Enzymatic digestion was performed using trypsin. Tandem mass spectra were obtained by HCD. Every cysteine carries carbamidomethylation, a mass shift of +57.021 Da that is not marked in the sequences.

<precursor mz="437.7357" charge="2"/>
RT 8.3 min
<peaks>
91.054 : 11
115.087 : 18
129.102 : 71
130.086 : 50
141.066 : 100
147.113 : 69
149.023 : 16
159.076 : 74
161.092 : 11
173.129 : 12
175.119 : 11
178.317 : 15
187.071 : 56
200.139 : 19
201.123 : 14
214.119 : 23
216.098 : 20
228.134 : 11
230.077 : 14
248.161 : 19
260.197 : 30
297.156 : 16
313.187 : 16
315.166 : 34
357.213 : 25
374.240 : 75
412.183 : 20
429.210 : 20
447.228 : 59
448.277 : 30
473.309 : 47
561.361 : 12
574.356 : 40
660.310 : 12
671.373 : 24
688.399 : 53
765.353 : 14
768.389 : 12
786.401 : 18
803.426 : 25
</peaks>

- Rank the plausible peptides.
  1) ADNKLADK (confidence 99%)

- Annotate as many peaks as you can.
  147.11 y1; 574.36 y5; 688.40 y6; 803.43 y7; 187.07 b2; 429.21 b4; 129.10 y1-H2O; 130.09 y1-NH3; 315.17 y3-H2O; 671.37 y6-NH3; 786.40 y7-NH3; 412.18 b4-NH3; 159.08 a2

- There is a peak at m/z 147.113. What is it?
  m/z 147.113 represents y1, namely the last residue (K), charge 1+.

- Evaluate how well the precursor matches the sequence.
  Taking 437.7351 as the calculated m/z, the error equals +1.4 ppm.